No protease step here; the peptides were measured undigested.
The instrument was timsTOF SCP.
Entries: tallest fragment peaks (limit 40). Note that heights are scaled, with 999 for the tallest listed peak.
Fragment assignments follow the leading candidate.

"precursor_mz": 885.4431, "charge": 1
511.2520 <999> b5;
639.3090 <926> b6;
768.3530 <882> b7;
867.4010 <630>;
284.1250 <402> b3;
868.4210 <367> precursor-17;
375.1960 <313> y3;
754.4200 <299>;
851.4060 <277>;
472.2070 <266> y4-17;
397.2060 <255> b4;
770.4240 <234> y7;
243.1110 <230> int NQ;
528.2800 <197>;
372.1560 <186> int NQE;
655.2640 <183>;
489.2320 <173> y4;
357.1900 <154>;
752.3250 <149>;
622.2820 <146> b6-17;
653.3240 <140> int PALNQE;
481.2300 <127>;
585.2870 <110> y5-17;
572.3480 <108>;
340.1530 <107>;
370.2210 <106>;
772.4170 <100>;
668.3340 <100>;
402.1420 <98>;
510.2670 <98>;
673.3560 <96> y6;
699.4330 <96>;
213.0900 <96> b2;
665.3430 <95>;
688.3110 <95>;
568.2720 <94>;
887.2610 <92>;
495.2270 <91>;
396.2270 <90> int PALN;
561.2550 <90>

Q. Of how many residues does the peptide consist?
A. 8 residues in total.

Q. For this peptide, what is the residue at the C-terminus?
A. Valine, written V.

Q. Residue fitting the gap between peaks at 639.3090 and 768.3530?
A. Observed difference: 129.0440. Matching residue: glutamate (E). Residue mass: 129.0426.

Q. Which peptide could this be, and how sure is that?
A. DPALNQEV - very strong

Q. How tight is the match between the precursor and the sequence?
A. From the calculated m/z, 885.4312, an error of +13.4 ppm follows.

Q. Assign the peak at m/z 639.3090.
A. At m/z 639.3090: b6, corresponding to the first 6 residues (DPALNQ), charge 1+.

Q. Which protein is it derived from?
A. Hypoxia-inducible factor 1-alpha (HIF1A, Q16665), residues 467 to 474.